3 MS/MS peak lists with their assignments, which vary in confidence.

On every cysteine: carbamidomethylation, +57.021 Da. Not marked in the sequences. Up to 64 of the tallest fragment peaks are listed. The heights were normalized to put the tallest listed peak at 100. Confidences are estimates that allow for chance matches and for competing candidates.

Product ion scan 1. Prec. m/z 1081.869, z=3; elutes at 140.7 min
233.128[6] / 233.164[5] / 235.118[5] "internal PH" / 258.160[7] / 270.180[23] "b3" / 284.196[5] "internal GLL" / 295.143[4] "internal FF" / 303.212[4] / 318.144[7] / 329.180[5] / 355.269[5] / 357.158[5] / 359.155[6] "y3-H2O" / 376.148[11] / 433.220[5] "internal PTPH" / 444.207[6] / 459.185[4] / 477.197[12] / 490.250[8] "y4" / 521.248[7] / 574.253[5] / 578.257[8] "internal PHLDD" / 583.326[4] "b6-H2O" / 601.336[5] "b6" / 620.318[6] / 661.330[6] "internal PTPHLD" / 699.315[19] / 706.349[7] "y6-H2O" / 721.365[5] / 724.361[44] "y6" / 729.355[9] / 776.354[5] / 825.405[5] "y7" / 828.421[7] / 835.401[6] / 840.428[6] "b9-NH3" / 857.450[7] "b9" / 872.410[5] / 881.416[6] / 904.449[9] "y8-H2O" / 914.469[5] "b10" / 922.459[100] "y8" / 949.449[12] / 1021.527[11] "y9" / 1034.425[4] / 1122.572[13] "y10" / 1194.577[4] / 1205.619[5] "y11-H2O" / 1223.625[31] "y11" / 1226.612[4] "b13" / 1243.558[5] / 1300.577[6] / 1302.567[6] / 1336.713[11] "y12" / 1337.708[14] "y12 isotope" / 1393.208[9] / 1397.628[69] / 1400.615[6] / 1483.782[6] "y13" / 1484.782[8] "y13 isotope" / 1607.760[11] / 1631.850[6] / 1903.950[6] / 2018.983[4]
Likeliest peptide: VGLLSMANAGPNTN[Deamidated]GSQFFITTVPTPHLDDK (0.70) or VGLLSMANAGPNTNGSQ[Deamidated]FFITTVPTPHLDDK (0.10) or VGLLSMANAGPN[Deamidated]TNGSQFFITTVPTPHLDDK (0.05)
The site of the modification is ambiguous.
Protein match: Peptidyl-prolyl cis-trans isomerase D (PPID, A0A671VPQ7) | Location: 115-145 | Taxon: Sparus aurata

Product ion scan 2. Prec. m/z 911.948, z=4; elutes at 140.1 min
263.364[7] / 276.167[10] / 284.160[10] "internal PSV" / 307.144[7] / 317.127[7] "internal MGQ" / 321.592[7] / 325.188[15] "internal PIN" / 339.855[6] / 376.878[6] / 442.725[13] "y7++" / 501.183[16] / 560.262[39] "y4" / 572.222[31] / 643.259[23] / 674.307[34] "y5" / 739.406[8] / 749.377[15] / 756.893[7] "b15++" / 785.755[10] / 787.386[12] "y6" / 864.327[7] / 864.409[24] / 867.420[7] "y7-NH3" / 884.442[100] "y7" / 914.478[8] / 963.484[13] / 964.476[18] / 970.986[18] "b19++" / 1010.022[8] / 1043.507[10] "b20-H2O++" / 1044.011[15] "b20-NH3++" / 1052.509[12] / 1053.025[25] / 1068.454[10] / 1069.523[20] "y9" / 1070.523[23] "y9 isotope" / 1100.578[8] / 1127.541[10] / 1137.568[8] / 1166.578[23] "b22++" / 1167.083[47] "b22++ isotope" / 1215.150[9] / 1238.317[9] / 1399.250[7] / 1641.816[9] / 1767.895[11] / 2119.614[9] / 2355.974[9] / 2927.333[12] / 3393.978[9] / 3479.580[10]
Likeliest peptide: VFN[Deamidated]GSGKPIDRGPSVLAEDYLDIMGQPINPQCR (0.70)

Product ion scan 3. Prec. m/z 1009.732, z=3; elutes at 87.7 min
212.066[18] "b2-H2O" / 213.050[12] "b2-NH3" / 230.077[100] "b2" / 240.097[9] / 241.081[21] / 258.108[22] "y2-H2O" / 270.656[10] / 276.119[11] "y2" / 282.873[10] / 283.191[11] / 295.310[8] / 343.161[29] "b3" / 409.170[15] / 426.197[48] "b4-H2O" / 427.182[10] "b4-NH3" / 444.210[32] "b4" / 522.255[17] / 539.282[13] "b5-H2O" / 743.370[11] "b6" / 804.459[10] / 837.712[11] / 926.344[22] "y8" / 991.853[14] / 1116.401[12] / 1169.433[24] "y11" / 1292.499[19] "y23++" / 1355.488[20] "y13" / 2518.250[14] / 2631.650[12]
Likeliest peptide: DNLTLWTSDHACEEGEGGEGGEEQQEQ and a sodium ion in place of a proton (+21.982 Da), position not fixed by the fragments (0.40)

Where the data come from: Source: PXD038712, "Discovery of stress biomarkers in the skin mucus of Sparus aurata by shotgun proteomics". The origin of the sample is Sparus aurata. Sample details: material: skin mucus; treatment: hypoxia. Peptides were produced with trypsin as the protease. Instrument used: Q Exactive.